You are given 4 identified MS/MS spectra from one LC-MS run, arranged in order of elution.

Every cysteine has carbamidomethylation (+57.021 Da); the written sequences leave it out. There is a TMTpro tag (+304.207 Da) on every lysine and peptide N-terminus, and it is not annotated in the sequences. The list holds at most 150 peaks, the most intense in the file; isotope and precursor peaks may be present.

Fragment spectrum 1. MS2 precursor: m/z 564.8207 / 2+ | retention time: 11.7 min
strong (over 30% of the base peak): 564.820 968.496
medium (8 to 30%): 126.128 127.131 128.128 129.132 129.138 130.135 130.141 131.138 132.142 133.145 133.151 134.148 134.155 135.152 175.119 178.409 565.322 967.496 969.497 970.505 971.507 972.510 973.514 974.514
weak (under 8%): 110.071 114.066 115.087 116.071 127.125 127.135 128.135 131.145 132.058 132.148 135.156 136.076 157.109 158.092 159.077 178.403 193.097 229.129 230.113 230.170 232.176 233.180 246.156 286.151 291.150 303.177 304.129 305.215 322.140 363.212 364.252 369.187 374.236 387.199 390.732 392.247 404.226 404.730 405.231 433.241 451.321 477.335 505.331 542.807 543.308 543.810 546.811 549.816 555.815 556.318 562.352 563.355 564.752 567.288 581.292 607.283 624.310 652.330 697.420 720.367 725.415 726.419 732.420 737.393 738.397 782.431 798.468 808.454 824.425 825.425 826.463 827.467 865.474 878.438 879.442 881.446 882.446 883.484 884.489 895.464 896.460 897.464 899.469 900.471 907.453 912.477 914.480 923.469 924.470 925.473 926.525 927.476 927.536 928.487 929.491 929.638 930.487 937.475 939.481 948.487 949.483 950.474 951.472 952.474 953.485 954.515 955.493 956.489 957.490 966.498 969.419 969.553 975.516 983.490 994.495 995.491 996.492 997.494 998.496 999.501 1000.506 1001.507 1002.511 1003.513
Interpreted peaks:
m/z 175.119: y1 +R
m/z 246.156: y2 +A
m/z 303.177: y3 +G
m/z 404.226: y4 +T
m/z 567.288: y5 +Y
m/z 624.310: y6 +G
m/z 737.393: y7 +L
m/z 392.247: b1 +S
m/z 505.331: b2 +L
m/z 562.352: b3 +G
m/z 725.415: b4 +Y
m/z 826.463: b5 +T
m/z 883.484: b6 +G
m/z 954.515: b7 +A
m/z 157.109: y1-H2O
m/z 158.092: y1-NH3
m/z 229.129: y2-NH3
m/z 286.151: y3-NH3
m/z 387.199: y4-NH3
m/z 607.283: y6-NH3
m/z 720.367: y7-NH3
m/z 808.454: b5-H2O
m/z 865.474: b6-H2O
m/z 364.252: a1
m/z 477.335: a2
m/z 697.420: a4
m/z 798.468: a5
m/z 926.525: a7
m/z 555.815: p-H2O^2+
m/z 564.820: p^2+
m/z 230.113: internal TGA
m/z 304.129: internal GYT-H2O
m/z 322.140: internal GYT
m/z 136.076: imm Y
m/z 305.215: whole tag
m/z 126.128: reporter
m/z 127.125: reporter
m/z 127.131: reporter
m/z 127.135: reporter
m/z 128.128: reporter
m/z 128.135: reporter
m/z 129.132: reporter
m/z 129.138: reporter
m/z 130.135: reporter
m/z 130.141: reporter
m/z 131.138: reporter
m/z 131.145: reporter
m/z 132.142: reporter
m/z 132.148: reporter
m/z 133.145: reporter
m/z 133.151: reporter
m/z 134.148: reporter
m/z 134.155: reporter
m/z 135.152: reporter
m/z 135.156: reporter
m/z 405.231: y4 13C
m/z 556.318: p-H2O^2+ 13C
m/z 563.355: b3 13C
m/z 565.322: p^2+ 13C
m/z 726.419: b4 13C
m/z 738.397: y7 13C
m/z 827.467: b5 13C
m/z 884.489: b6 13C
m/z 927.536: a7 13C
Putative peptide: SLGYTGAR, probability 0.99
Protein: Thiosulfate:glutathione sulfurtransferase (TSTD1, Q8NFU3); Species: Homo sapiens; Order taken from the database: none

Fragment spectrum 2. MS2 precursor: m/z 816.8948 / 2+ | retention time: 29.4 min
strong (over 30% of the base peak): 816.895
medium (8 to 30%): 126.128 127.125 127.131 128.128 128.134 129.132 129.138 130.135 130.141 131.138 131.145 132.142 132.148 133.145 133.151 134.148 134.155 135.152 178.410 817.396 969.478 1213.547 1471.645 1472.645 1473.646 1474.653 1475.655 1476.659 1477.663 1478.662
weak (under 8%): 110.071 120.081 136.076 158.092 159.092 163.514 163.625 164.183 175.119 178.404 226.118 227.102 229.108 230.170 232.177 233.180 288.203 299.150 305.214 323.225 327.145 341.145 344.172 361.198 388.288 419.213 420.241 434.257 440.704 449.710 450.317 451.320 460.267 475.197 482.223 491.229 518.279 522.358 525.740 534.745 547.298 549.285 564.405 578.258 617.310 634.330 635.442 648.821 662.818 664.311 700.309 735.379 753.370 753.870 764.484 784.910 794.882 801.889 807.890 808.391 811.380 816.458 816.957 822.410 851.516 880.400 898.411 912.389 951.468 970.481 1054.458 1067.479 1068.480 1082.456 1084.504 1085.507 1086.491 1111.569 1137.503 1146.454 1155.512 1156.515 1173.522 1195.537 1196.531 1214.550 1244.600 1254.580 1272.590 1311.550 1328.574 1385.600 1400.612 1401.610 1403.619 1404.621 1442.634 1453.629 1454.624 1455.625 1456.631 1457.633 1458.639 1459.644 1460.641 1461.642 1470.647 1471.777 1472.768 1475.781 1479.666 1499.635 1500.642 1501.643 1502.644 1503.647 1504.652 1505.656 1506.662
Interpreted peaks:
m/z 175.119: y1 +R
m/z 361.198: y2 +W
m/z 460.267: y3 +V
m/z 547.298: y4 +S
m/z 634.330: y5 +S
m/z 735.379: y6 +T
m/z 822.410: y7 +S
m/z 969.478: y8 +F
m/z 1084.504: y9 +D
m/z 1213.547: y10 +E
m/z 420.241: b1 +D
m/z 549.285: b2 +E
m/z 664.311: b3 +D
m/z 811.380: b4 +F
m/z 898.411: b5 +S
m/z 1086.491: b7 +TS
m/z 1173.522: b8 +S
m/z 1272.590: b9 +V
m/z 158.092: y1-NH3
m/z 344.172: y2-NH3
m/z 951.468: y8-H2O
m/z 1067.479: y9-NH3
m/z 1195.537: y10-H2O
m/z 880.400: b5-H2O
m/z 1068.480: b7-H2O
m/z 1155.512: b8-H2O
m/z 1254.580: b9-H2O
m/z 1244.600: a9
m/z 807.890: p-H2O^2+
m/z 816.895: p^2+
m/z 120.081: imm F
m/z 159.092: imm W
m/z 305.214: whole tag
m/z 126.128: reporter
m/z 127.125: reporter
m/z 127.131: reporter
m/z 128.128: reporter
m/z 128.134: reporter
m/z 129.132: reporter
m/z 129.138: reporter
m/z 130.135: reporter
m/z 130.141: reporter
m/z 131.138: reporter
m/z 131.145: reporter
m/z 132.142: reporter
m/z 132.148: reporter
m/z 133.145: reporter
m/z 133.151: reporter
m/z 134.148: reporter
m/z 134.155: reporter
m/z 135.152: reporter
m/z 808.391: p-H2O^2+ 13C
m/z 817.396: p^2+ 13C
m/z 970.481: y8 13C
m/z 1085.507: y9 13C
m/z 1156.515: b8-H2O 13C
m/z 1196.531: y10-H2O 13C
m/z 1214.550: y10 13C
Putative peptide: DEDFSTSSVWR, probability 0.99
Protein: Histone-lysine N-methyltransferase SETDB1 (SETDB1, Q15047); Species: Homo sapiens; Order taken from the database: none

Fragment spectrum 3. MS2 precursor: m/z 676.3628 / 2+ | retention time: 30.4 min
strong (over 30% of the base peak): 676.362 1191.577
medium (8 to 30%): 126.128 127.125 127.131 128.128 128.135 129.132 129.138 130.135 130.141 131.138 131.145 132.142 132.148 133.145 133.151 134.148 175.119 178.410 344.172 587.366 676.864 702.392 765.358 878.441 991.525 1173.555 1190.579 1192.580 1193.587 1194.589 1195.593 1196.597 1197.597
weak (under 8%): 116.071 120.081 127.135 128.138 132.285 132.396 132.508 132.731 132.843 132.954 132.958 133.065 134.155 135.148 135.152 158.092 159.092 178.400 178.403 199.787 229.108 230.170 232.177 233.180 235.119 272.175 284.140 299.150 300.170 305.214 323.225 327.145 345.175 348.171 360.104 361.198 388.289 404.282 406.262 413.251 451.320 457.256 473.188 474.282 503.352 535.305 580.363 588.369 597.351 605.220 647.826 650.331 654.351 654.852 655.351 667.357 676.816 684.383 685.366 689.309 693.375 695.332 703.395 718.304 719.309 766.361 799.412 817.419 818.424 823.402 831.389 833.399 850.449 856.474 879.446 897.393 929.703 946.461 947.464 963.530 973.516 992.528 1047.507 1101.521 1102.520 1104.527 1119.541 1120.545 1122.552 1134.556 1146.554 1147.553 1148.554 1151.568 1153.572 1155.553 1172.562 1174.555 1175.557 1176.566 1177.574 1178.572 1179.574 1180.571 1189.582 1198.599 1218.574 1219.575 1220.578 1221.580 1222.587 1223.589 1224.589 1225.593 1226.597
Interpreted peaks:
m/z 175.119: y1 +R
m/z 361.198: y2 +W
m/z 474.282: y3 +I
m/z 587.366: y4 +I
m/z 702.392: y5 +D
m/z 817.419: y6 +D
m/z 946.461: y7 +E
m/z 406.262: b1 +T
m/z 535.305: b2 +E
m/z 650.331: b3 +D
m/z 765.358: b4 +D
m/z 878.441: b5 +I
m/z 991.525: b6 +I
m/z 158.092: y1-NH3
m/z 344.172: y2-NH3
m/z 457.256: y3-NH3
m/z 684.383: y5-H2O
m/z 685.366: y5-NH3
m/z 799.412: y6-H2O
m/z 973.516: b6-H2O
m/z 850.449: a5
m/z 963.530: a6
m/z 667.357: p-H2O^2+
m/z 676.362: p^2+
m/z 272.175: internal IW-CO
m/z 300.170: internal IW
m/z 360.104: internal EDD
m/z 413.251: internal IIW
m/z 473.188: internal EDDI
m/z 159.092: imm W
m/z 305.214: whole tag
m/z 126.128: reporter
m/z 127.125: reporter
m/z 127.131: reporter
m/z 127.135: reporter
m/z 128.128: reporter
m/z 128.135: reporter
m/z 128.138: reporter
m/z 129.132: reporter
m/z 129.138: reporter
m/z 130.135: reporter
m/z 130.141: reporter
m/z 131.138: reporter
m/z 131.145: reporter
m/z 132.142: reporter
m/z 132.148: reporter
m/z 133.145: reporter
m/z 133.151: reporter
m/z 134.148: reporter
m/z 134.155: reporter
m/z 135.148: reporter
m/z 135.152: reporter
m/z 345.175: y2-NH3 13C
m/z 588.369: y4 13C
m/z 676.864: p^2+ 13C
m/z 703.395: y5 13C
m/z 766.361: b4 13C
m/z 818.424: y6 13C
m/z 879.446: b5 13C
m/z 947.464: y7 13C
m/z 992.528: b6 13C
Putative peptide: TEDDIIWR, probability 0.99
Protein: Cytochrome b5 reductase 4 (CYB5R4, Q7L1T6); Species: Homo sapiens; Order taken from the database: none

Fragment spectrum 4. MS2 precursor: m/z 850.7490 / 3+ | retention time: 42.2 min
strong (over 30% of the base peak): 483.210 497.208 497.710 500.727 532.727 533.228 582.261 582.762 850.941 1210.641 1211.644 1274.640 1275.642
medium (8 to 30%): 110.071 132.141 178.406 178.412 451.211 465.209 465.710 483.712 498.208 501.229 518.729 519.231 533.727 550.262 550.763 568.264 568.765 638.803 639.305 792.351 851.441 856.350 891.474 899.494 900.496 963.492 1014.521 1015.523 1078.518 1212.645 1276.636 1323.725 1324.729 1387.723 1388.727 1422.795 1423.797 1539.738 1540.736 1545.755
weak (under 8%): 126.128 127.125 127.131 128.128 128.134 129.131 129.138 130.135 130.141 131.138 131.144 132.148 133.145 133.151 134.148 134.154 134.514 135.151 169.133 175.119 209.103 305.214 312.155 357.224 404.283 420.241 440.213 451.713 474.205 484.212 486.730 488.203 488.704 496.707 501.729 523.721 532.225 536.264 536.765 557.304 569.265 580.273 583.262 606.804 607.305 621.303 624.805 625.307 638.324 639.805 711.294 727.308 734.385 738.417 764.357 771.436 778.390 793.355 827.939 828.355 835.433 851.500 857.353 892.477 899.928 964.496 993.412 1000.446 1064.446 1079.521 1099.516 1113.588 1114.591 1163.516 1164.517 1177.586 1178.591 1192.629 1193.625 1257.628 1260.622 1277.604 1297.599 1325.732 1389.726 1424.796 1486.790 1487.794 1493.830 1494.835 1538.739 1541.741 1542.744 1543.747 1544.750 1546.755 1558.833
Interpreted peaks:
m/z 175.119: y1 +R
m/z 550.262: y4 +EVM(ox)
m/z 621.303: y5 +A
m/z 734.385: y6 +L
m/z 835.433: y7 +T
m/z 963.492: y9 +GA
m/z 1078.518: y10 +D
m/z 1177.586: y11 +V
m/z 1274.640: y12 +P
m/z 1387.723: y13 +L
m/z 1486.790: y14 +V
m/z 420.241: b1 +D
m/z 580.273: b2 +C
m/z 727.308: b3 +M(ox)
m/z 856.350: b4 +E
m/z 993.412: b5 +H
m/z 497.208: b5^2+
m/z 1064.446: b6 +A
m/z 532.727: b6^2+
m/z 1163.516: b7 +V
m/z 582.261: b7^2+
m/z 638.803: b8^2+ +L
m/z 357.224: y3-CH4SO
m/z 557.304: y5-CH4SO
m/z 771.436: y7-CH4SO
m/z 899.494: y9-CH4SO
m/z 1014.521: y10-CH4SO
m/z 1113.588: y11-CH4SO
m/z 1210.641: y12-CH4SO
m/z 1323.725: y13-CH4SO
m/z 1422.795: y14-CH4SO
m/z 1493.830: y15-CH4SO
m/z 792.351: b4-CH4SO
m/z 488.203: b5-H2O^2+
m/z 1000.446: b6-CH4SO
m/z 523.721: b6-H2O^2+
m/z 1099.516: b7-CH4SO
m/z 899.928: b14-H2O^2+
m/z 828.355: a4
m/z 209.103: internal HA
m/z 312.155: internal PVD
m/z 440.213: internal PVDGA
m/z 110.071: imm H
m/z 305.214: whole tag
m/z 126.128: reporter
m/z 127.125: reporter
m/z 127.131: reporter
m/z 128.128: reporter
m/z 128.134: reporter
m/z 129.131: reporter
m/z 129.138: reporter
m/z 130.135: reporter
m/z 130.141: reporter
m/z 131.138: reporter
m/z 131.144: reporter
m/z 132.141: reporter
m/z 132.148: reporter
m/z 133.145: reporter
m/z 133.151: reporter
m/z 134.148: reporter
m/z 134.154: reporter
m/z 135.151: reporter
m/z 488.704: b5-H2O^2+ 13C
m/z 497.710: b5^2+ 13C
m/z 498.208: b5^2+ 13C2
m/z 533.228: b6^2+ 13C
m/z 533.727: b6^2+ 13C2
m/z 582.762: b7^2+ 13C
m/z 583.262: b7^2+ 13C2
m/z 639.305: b8^2+ 13C
m/z 639.805: b8^2+ 13C2
m/z 793.355: b4-CH4SO 13C
m/z 857.353: b4 13C
m/z 900.496: y9-CH4SO 13C
m/z 964.496: y9 13C
m/z 1015.523: y10-CH4SO 13C
m/z 1079.521: y10 13C
m/z 1114.591: y11-CH4SO 13C
m/z 1164.517: b7 13C
m/z 1178.591: y11 13C
m/z 1211.644: y12-CH4SO 13C
m/z 1212.645: y12-CH4SO 13C2
m/z 1275.642: y12 13C
m/z 1276.636: y12 13C2
m/z 1324.729: y13-CH4SO 13C
m/z 1325.732: y13-CH4SO 13C2
m/z 1388.727: y13 13C
m/z 1389.726: y13 13C2
m/z 1423.797: y14-CH4SO 13C
m/z 1424.796: y14-CH4SO 13C2
m/z 1487.794: y14 13C
m/z 1494.835: y15-CH4SO 13C
Putative peptide: DCM(ox)EHAVLPVDGATLAEVM(ox)R, probability 0.99
Protein: Clustered mitochondria protein homolog (CLUH, O75153); Species: Homo sapiens; Order taken from the database: G12-A13, E17-M19

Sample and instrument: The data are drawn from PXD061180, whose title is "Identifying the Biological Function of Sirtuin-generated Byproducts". Taxonomy: Homo sapiens. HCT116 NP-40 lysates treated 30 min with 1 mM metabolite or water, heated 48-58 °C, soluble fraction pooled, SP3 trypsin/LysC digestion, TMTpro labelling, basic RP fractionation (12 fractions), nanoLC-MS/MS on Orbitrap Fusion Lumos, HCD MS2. Sample conditions: strain: HCT116; material: cell lysate; extract: soluble fraction after 48-58 °C heat gradient; multiplexed treatments: water control, O-acetyl-ADP-ribose, ADP-ribose, nicotinamide, NAD, AMP (1 mM each). Digestion of the proteins employed trypsin. Instrument used: Orbitrap Fusion Lumos. Fragmentation used: HCD.